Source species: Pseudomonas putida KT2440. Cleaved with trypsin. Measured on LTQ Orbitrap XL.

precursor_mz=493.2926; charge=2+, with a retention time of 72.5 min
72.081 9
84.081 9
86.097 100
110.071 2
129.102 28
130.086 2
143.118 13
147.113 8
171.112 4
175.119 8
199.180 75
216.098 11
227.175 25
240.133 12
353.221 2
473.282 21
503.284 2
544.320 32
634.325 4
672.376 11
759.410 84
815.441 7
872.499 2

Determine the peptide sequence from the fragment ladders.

For the precursor at m/z 493.2926 in charge state 2+, the neutral mass is 984.571 Da.

The y series goes from the C-terminus, and its starting value is water plus a proton (19.018):
y1 175.119: +156.101 = R
y 473.282: +298.163 = a gap, not read here
y 544.320: +71.038 = A
y 672.376: +128.056 = Q
y 759.410: +87.034 = S
y 872.499: +113.089 = L/I
Step from the last y ion to MH+: 113.08 = L/I

From these steps alone: LLSQA(298.163 Da)R. Read L as L or I.

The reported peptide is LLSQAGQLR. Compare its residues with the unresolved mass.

- GQL: calculated 298.164, observed 298.163
Whole peptide: calculated 984.572 Da, measured 984.571.

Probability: 0.99
Ions assigned:
- 86.097: imm. L/I
- 175.119: y1
- 199.180: a2
- 216.098: int. SQ
- 227.175: b2
- 473.282: y4
- 544.320: y5
- 672.376: y6
- 759.410: y7
- 872.499: y8